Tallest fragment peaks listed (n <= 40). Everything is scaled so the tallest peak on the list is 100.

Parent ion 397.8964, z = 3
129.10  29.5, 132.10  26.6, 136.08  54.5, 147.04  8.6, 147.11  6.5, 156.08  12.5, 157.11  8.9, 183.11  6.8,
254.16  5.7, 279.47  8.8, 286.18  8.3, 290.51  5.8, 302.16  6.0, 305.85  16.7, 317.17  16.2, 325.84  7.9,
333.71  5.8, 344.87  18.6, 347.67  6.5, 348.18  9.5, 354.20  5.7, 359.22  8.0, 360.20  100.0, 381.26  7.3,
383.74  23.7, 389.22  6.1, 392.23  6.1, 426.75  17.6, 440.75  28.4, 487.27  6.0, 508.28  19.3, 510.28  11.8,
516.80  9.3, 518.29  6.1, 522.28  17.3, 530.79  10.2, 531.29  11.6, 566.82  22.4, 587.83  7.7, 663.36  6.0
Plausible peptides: {"RPRPRAYYL": "fairly confident, 90%"}
PTMs: none; Elemental formula: C55H86N18O12; Theoretical neutral mass: 1190.6673 Da; Matched intensity: 29%; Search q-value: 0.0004; Protein's organism: Homo sapiens; Precursor neutral mass: 1190.667 Da
Matched peaks: 132.10 -> y1, 518.29 -> y8^2, 254.16 -> b2, 530.79 -> b8^2, 359.22 -> b6-NH3^2, 440.75 -> b7-NH3^2, 522.28 -> b8-NH3^2, 392.23 -> p-NH3^3, 136.08 -> imm Y, 531.29 -> b8^2+i

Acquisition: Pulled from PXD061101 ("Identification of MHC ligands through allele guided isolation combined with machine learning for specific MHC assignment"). Species of origin: Homo sapiens. Protease digestion: not performed. The instrument in this experiment was Q Exactive; ions were fragmented by HCD.